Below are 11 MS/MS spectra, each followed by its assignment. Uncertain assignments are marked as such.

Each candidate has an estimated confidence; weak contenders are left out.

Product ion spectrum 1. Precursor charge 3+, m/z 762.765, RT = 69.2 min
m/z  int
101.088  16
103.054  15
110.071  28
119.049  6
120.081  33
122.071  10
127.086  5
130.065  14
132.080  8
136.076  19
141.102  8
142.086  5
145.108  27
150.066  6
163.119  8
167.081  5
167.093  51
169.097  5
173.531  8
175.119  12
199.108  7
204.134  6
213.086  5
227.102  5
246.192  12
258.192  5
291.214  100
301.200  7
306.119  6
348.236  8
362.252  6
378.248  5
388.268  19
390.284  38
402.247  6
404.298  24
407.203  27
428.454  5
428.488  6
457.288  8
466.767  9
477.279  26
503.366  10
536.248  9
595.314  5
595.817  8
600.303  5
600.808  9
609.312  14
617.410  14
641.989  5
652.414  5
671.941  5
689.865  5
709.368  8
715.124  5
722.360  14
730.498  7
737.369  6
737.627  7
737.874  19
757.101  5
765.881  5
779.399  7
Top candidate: [iTRAQ4plex]-FDEH[Carbamidomethyl]QSK[iTRAQ4plex]PEILNLVK[iTRAQ4plex] (0.70)
Assignments: 110.071 immonium H; 120.081 immonium F; 145.108 whole tag; 291.214 y1+; 390.284 y2+; 407.203 b2+; 457.288 SK[iTRAQ4plex]P internal; 503.366 y3+; 536.248 b3+; 600.303 b7-H2O++; 609.312 b7++; 617.410 y4+; 722.360 b9++; 730.498 y5+

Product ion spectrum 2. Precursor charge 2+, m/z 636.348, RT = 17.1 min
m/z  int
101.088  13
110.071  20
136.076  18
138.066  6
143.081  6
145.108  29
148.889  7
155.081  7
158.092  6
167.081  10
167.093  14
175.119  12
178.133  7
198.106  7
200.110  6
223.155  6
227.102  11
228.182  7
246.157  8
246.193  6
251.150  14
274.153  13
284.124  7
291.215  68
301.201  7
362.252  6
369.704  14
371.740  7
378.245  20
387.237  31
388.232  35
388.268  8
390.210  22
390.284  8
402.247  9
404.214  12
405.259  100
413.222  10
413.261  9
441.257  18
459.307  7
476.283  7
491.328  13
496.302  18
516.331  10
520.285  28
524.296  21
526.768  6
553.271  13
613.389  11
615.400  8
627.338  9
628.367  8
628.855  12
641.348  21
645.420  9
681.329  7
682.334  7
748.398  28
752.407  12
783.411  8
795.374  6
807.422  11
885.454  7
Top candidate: [iTRAQ4plex]-ELHLDN[Deamidated]NK[iTRAQ4plex] (0.98)
Explained intensity: 49%
Residues whose order the peaks leave open: L4-D5
Assignments: 110.071 immonium H; 145.108 whole tag; 223.155 LH-CO internal; 246.157 a1+; 251.150 LH internal; 274.153 b1+; 291.215 y1+; 387.237 b2+; 388.232 y2-NH3+; 405.259 y2+; 496.302 a3+; 520.285 y3+; 524.296 b3+; 627.338 precursor-H2O++; 748.398 y5+; 752.407 b5+; 885.454 y6+

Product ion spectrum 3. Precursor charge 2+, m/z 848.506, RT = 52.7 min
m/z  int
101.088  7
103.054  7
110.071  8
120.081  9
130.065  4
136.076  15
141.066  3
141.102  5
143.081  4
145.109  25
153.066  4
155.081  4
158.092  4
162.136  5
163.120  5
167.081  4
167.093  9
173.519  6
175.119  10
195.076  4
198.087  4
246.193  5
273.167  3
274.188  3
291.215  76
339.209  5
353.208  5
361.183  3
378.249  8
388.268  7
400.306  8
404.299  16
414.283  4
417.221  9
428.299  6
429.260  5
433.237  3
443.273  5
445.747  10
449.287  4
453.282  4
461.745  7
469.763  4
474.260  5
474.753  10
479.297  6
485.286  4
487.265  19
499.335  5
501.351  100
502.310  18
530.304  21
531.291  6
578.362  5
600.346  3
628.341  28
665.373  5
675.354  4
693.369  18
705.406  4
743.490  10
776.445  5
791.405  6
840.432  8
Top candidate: [iTRAQ4plex]-QSGLYFIK[Glutaryl]PLK[iTRAQ4plex] (0.90)
Explained intensity: 52%
Protein: Fibrinogen gamma chain (FGG, P02679)
Taxon: Homo sapiens
Residues whose order the peaks leave open: S2-G3, I7-K8
Assignments: 120.081 immonium F; 136.076 immonium Y; 145.109 whole tag; 273.167 b1+; 274.188 y1-NH3+; 291.215 y1+; 404.299 y2+; 417.221 b3+; 501.351 y3+; 502.310 a4+; 530.304 b4+; 665.373 a5+; 675.354 b5-H2O+; 693.369 b5+; 840.432 b6+

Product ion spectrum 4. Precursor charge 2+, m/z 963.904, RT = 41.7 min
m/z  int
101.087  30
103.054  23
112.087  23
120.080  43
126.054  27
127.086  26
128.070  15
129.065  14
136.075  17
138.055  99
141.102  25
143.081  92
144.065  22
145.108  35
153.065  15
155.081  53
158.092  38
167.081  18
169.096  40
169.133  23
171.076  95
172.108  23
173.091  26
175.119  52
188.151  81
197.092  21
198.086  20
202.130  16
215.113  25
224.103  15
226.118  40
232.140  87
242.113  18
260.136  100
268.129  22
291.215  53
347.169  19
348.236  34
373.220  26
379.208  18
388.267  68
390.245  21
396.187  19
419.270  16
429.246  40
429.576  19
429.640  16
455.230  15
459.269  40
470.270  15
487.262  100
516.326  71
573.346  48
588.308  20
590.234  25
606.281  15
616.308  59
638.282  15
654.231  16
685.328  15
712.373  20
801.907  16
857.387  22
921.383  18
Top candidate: [iTRAQ4plex]-DINEC[Carbamidomethyl]ETP[Oxidation]GIC[Carbamidomethyl]MN[Deamidated]GR (0.70) or [iTRAQ4plex]-DINEC[Carbamidomethyl]ETPGIC[Carbamidomethyl]M[Oxidation]N[Deamidated]GR (0.25)
The peaks do not settle the modification site.
Protein: Fibrillin-1 (FBN1, P35555)
Taxon: Homo sapiens
Assignments, assuming the first: 112.087 immonium R-NH3; 145.108 whole tag; 158.092 y1-NH3+; 175.119 y1+; 215.113 y2-NH3+; 232.140 y2+; 260.136 b1+; 347.169 y3+; 373.220 b2+; 459.269 a3+; 487.262 b3+; 588.308 a4+; 616.308 b4+; 921.383 y8+

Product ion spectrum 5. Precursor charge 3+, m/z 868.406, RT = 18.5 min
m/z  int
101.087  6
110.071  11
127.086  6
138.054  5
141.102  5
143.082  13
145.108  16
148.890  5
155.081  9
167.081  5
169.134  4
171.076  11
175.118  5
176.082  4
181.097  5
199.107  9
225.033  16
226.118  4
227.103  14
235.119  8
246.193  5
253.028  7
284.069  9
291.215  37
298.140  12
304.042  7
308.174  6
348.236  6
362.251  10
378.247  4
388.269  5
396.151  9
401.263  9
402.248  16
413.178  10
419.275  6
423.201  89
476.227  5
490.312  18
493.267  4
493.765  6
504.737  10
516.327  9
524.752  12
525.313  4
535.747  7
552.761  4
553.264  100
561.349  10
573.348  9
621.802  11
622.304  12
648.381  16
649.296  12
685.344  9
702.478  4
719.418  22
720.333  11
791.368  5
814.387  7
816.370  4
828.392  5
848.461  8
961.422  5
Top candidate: [iTRAQ4plex]-YDPEAASAPGSGNPC[Carbamidomethyl]HEASAAQK[iTRAQ4plex] (0.99)
Explained intensity: 47%
Protein: Dermcidin (DCD, P81605)
Taxon: Homo sapiens
Residues whose order the peaks leave open: P3-E4, S7-N13, P14-C15
Assignments: 110.071 immonium H; 145.108 whole tag; 226.118 APG internal; 291.215 y1+; 298.140 PEA internal; 308.174 b1+; 401.263 y2-H2O+; 402.248 y2-NH3+; 413.178 PGSGN internal; 419.275 y2+; 423.201 b2+; 490.312 y3+; 493.267 y8++; 561.349 y4+; 621.802 y10++; 622.304 y10++ isotope; 648.381 y5+; 649.296 b4+; 719.418 y6+; 720.333 b5+; 791.368 b6+; 848.461 y7+

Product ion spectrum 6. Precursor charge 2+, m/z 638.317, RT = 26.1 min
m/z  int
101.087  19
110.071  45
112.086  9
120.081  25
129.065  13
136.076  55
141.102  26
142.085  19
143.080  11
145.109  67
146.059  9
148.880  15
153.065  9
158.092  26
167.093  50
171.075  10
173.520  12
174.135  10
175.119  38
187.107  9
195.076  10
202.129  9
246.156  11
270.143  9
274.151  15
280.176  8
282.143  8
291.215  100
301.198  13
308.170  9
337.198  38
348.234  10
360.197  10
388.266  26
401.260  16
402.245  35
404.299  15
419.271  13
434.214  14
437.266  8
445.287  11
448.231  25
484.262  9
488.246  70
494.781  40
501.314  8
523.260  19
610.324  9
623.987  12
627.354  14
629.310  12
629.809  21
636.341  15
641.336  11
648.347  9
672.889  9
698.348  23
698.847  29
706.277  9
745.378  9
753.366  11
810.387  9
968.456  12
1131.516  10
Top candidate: [iTRAQ4plex]-YGTC[Propionamide]IYQGR (0.90)
Explained intensity: 29%
Residues whose order the peaks leave open: G2-T3, Q7-G8
Assignments: 112.086 immonium R-NH3; 136.076 immonium Y; 145.109 whole tag; 158.092 y1-NH3+; 175.119 y1+; 280.176 a1+; 308.170 b1+; 337.198 a2+; 360.197 y3+; 448.231 b3-H2O+; 523.260 y4+; 629.310 precursor-H2O++; 636.341 y5+; 753.366 b5+; 810.387 y6+; 968.456 y8+

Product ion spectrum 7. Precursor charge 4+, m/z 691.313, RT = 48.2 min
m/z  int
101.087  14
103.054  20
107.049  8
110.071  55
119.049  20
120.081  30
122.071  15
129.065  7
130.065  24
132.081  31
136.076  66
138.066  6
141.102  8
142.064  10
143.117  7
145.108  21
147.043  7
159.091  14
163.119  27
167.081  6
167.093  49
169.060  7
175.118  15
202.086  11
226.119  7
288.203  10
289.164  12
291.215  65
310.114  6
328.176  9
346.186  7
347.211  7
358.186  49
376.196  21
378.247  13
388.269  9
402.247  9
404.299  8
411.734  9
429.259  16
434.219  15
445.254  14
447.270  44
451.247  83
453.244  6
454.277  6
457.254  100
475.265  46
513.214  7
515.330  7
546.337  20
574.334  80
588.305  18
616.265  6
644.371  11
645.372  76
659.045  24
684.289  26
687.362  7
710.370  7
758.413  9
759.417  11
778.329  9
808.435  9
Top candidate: [iTRAQ4plex]-GSSVVAYEGQSWH[Carbamidomethyl]DYC[Carbamidomethyl]FHC[Carbamidomethyl]K[iTRAQ4plex] (0.60) or [iTRAQ4plex]-GSSVVAYEGQSWHD[Carbamidomethyl]YC[Carbamidomethyl]FHC[Carbamidomethyl]K[iTRAQ4plex] (0.05)
The peaks do not settle the modification site.
Assignments, assuming the first: 110.071 immonium H; 120.081 immonium F; 136.076 immonium Y; 145.108 whole tag; 159.091 immonium W; 289.164 b2+; 291.215 y1+; 310.114 H[Carbamidomethyl]D internal; 358.186 b3-H2O+; 376.196 b3+; 434.219 y2-NH3+; 447.270 a4+; 451.247 y2+; 457.254 b4-H2O+; 475.265 b4+; 546.337 a5+; 574.334 b5+; 588.305 y3+; 645.372 b6+; 684.289 y8++; 808.435 b7+

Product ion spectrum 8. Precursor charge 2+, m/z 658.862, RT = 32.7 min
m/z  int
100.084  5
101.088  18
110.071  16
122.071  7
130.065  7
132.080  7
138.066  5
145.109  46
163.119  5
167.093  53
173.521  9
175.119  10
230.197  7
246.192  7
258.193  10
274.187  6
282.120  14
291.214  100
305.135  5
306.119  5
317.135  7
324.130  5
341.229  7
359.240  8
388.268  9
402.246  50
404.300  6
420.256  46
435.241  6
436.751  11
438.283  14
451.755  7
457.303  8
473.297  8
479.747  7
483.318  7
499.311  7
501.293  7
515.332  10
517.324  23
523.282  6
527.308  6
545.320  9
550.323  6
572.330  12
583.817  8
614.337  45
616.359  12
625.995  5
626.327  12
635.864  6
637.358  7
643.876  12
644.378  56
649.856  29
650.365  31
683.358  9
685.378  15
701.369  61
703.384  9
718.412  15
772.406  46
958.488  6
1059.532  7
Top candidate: [iTRAQ4plex]-LTWASH[Carbamidomethyl]EK[iTRAQ4plex] (0.75)
Assignments: 110.071 immonium H; 145.109 whole tag; 230.197 a1+; 258.193 b1+; 274.187 y1-NH3+; 282.120 SH[Carbamidomethyl] internal; 291.214 y1+; 306.119 H[Carbamidomethyl]E-H2O internal; 324.130 H[Carbamidomethyl]E internal; 341.229 b2-H2O+; 359.240 b2+; 402.246 y2-H2O+; 420.256 y2+; 479.747 y6++; 517.324 a3+; 527.308 b3-H2O+; 545.320 b3+; 614.337 y3+; 616.359 b4+; 649.856 precursor-H2O++; 683.358 y4-H2O+; 685.378 b5-H2O+; 701.369 y4+; 703.384 b5+; 772.406 y5+; 958.488 y6+; 1059.532 y7+

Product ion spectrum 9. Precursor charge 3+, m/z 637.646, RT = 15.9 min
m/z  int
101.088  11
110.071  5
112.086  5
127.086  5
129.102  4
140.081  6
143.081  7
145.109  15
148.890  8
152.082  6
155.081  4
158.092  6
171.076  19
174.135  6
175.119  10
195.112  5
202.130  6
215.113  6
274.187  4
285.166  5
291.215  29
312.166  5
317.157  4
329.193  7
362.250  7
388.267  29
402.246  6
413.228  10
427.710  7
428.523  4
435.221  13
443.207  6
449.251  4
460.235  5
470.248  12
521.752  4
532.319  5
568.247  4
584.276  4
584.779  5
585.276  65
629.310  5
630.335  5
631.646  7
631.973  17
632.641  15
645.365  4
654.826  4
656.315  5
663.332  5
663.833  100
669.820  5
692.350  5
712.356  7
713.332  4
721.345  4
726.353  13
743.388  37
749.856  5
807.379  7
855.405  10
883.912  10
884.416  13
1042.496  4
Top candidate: [iTRAQ4plex]-GPNGDAGRP[Oxidation]GEP[Oxidation]GLMGPR (0.70)
Assignments: 112.086 immonium R-NH3; 127.086 GP-CO internal; 143.081 P[Oxidation]G-CO internal; 145.109 whole tag; 155.081 GP internal; 158.092 y1-NH3+; 171.076 P[Oxidation]G internal; 174.135 a1+; 175.119 y1+; 202.130 b1+; 285.166 AGR internal; 312.166 y3-NH3+; 329.193 y3+; 413.228 b3+; 427.710 y8-H2O++; 435.221 b8++; 443.207 y4-NH3+; 460.235 y4+; 470.248 b4+; 521.752 y10++; 568.247 b5-NH3+; 584.779 b11++; 585.276 b5+; 630.335 y6+; 631.646 precursor-H2O+++; 631.973 precursor-NH3+++; 654.826 y13-H2O++; 656.315 b6+; 663.833 y13++; 669.820 b13++; 713.332 b7+; 721.345 y14++; 726.353 b14++; 743.388 y7+; 749.856 y15++; 855.405 y17++; 1042.496 y10+

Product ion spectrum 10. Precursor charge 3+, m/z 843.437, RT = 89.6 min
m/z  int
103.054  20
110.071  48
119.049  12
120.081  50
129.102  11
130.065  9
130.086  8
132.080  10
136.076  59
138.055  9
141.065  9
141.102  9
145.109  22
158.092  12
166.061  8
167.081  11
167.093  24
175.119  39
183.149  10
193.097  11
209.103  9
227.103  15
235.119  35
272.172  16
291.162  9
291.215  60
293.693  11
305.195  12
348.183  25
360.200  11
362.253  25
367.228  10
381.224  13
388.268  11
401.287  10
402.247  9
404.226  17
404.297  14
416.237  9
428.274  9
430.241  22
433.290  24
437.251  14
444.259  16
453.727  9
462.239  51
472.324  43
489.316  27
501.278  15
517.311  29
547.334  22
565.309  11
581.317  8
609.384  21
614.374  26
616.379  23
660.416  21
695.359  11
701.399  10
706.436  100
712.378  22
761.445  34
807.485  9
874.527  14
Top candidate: [iTRAQ4plex]-RDVVFLIDGSQSAGPEFQYVR with an M+1 precursor (0.80) or [iTRAQ4plex]-RDVVFLIDGSQ[Deamidated]SAGPEFQYVR (0.10)
The 1 Da shift has two readings: isotope or deamidation.
Protein: Collagen alpha-3(VI) chain (COL6A3, P12111)
Taxon: Homo sapiens
Assignments, assuming the first: 120.081 immonium F; 136.076 immonium Y; 145.109 whole tag; 158.092 y1-NH3+; 175.119 y1+; 348.183 y5-NH3++; 381.224 b5++; 416.237 b2+; 437.251 y3+; 565.309 y4+; 614.374 b4+; 712.378 y5+; 761.445 b5+; 874.527 b6+

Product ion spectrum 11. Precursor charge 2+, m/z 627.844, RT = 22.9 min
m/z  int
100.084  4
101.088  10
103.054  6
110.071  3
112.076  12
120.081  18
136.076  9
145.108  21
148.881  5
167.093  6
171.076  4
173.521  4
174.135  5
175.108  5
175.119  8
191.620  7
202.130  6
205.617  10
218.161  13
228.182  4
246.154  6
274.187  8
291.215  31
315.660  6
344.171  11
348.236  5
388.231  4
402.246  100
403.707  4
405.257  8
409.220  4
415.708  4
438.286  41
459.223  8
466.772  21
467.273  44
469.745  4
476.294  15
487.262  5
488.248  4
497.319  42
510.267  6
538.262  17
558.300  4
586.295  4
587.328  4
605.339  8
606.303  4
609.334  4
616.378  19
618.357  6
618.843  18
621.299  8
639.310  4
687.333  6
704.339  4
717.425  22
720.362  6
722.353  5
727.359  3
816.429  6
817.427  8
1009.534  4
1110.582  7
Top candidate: [iTRAQ4plex]-TYETT[Dehydrated]LEK[iTRAQ4plex] (0.45) or [iTRAQ4plex]-TYETTLE[Dehydrated]K[iTRAQ4plex] (0.40)
The peaks do not settle the modification site.
Protein: Albumin (ALB, P02768)
Taxon: Homo sapiens
Assignments, assuming the first: 136.076 immonium Y; 145.108 whole tag; 218.161 a1+; 246.154 b1+; 274.187 y1-NH3+; 291.215 y1+; 402.246 y2-H2O+; 409.220 b2+; 510.267 a3+; 538.262 b3+; 616.378 y4+; 618.843 precursor-H2O++; 621.299 b4-H2O+; 639.310 b4+; 704.339 b5-H2O+; 717.425 y5+; 722.353 b5+; 817.427 b6-H2O+; 1009.534 y7+

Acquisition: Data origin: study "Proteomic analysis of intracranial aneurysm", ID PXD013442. Species: Homo sapiens. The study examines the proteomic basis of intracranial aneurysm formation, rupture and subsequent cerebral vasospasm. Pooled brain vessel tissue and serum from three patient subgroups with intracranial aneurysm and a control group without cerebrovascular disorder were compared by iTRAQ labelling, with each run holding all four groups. Sample details: material: brain vessel tissue; groups in itraq mix: control and three intracranial aneurysm subgroups (pooled). Digest: trypsin. MS instrument: LTQ Orbitrap | fragmentation: HCD.